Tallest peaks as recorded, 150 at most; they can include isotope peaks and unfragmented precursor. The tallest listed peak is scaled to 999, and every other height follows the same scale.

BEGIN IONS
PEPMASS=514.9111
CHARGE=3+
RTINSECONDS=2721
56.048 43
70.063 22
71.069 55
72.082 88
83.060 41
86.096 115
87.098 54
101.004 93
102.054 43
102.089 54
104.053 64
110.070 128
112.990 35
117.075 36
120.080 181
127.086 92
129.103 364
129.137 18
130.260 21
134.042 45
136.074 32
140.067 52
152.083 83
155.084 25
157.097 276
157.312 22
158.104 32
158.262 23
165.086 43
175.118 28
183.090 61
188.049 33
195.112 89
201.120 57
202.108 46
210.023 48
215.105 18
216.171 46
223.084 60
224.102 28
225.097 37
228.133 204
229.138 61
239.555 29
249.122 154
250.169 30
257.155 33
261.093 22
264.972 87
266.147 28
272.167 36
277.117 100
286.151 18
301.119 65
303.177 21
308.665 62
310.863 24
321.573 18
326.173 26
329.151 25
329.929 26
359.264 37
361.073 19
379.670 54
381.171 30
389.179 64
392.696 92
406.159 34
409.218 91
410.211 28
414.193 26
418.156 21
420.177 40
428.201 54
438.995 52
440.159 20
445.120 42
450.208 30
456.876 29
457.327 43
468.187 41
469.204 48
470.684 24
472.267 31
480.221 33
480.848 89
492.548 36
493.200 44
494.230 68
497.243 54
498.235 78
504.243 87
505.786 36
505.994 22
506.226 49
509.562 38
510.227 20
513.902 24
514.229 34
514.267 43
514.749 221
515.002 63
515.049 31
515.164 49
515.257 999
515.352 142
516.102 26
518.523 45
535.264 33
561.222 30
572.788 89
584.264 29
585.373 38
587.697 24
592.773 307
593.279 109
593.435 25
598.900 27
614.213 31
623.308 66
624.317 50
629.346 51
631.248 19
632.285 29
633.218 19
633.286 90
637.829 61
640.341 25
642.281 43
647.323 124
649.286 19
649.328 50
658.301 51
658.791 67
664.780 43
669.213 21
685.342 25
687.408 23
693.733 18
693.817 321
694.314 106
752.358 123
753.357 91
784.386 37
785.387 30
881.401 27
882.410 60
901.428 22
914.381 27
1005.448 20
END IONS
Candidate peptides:
  GVAMN(+0.98)AVDHPFGGGGR	almost certain
Elemental formula: C65H99N21O21S; Calculated monoisotopic mass: 1541.7045 Da; Precursor error: +4.5 ppm; Intensity explained: 29%; Bonds covered: 9 of 15; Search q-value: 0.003; Measured neutral mass: 1541.711 Da; Order taken from the database: G1-V2, A6-V7, P10-F11
Ions assigned:
ion	m/z
imm. P	70.06
imm. V	72.08
imm. M	104.05
imm. H	110.07
imm. F	120.08
a2	129.10
b2	157.10
y1	175.12
y5 2+	202.11
b3	228.13
b3 isotope	229.14
y4-NH3	329.15
y8 2+	392.70
y9 2+	450.21
y11 2+	535.26
y12-NH3 2+	584.26
y12 2+	592.77
y12 2+ isotope	593.28
y7	647.32
y13-H2O 2+	649.29
y13 2+	658.30
y14 2+	693.82
y14 2+ isotope	694.31
y8	784.39
y8 isotope	785.39
y9-H2O	881.40

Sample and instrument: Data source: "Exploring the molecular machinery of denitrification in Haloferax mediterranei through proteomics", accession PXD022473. Biological source: Haloferax mediterranei ATCC 33500. For digestion, trypsin was used. Precursor fragmentation: CID.